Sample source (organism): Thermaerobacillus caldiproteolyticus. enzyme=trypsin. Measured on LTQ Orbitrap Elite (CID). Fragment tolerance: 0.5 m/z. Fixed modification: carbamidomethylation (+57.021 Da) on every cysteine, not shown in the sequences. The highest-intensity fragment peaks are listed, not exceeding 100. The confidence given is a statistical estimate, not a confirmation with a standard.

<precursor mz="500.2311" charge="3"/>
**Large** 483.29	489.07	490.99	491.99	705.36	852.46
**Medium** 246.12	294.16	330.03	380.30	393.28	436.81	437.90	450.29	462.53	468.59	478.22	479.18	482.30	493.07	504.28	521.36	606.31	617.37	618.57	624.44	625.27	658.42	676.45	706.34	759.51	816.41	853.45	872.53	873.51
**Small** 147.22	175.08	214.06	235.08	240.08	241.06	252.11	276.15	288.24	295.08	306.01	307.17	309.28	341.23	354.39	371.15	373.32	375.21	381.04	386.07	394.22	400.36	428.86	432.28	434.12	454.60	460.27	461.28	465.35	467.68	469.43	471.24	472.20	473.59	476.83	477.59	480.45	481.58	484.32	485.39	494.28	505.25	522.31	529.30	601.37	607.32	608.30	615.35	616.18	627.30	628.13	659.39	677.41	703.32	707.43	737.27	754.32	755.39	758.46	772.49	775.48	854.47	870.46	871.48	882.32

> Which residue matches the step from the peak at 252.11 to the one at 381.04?
Here the gap is 128.93, a match for glutamate (E) with its residue mass of 129.04.

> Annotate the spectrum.
y1 = 175.08; y2 = 246.12; y3 = 375.21; y4 = 504.28; y5 = 617.37; y10++ = 624.44; y11+++ = 462.53; b2 = 252.11; b3 = 381.04; b6 = 754.32; b7 = 882.32; b4-H2O = 478.22; y4 iso1 = 505.25; b6 iso1 = 755.39

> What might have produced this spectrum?
NHEDEEKLEEAR
Match probability: 0.99